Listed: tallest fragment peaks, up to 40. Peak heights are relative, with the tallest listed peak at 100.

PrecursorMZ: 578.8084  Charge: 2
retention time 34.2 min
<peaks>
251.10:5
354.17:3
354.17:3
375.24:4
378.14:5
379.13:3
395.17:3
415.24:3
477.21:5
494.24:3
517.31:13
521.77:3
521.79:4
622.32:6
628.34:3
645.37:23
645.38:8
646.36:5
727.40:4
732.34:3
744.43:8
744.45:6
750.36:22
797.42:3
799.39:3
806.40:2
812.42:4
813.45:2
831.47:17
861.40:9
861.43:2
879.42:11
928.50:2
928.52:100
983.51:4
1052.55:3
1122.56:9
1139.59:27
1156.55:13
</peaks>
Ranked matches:
* NNPSVQAAVTR (99%)
Formula: C47H81N17O17; Calculated monoisotopic mass: 1155.5996 Da; Error: +2.3 ppm; Share of listed intensity explained: 47%; Bond coverage: 6 of 10; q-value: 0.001; Measured neutral mass: 1155.602 Da
Fragment assignments: 375.24 (y(3)); 494.24 (b(5)-H2O); 517.31 (y(5)); 521.79 (y(10)++); 628.34 (y(6)-NH3); 645.37 (y(6)); 813.45 (y(8)-H2O); 831.47 (y(8)); 928.52 (y(9))

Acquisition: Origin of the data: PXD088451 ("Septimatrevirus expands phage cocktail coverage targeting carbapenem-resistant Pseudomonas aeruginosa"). Proteins extracted in SDT buffer at 95°C, FASP digestion with trypsin, peptides extracted with formic acid/acetonitrile into PEG-preloaded vials; nanoLC (RSLC, 2-column, 108 min) DDA on timsTOF HT. The peptides result from digestion with trypsin. Acquisition instrument: timsTOF HT.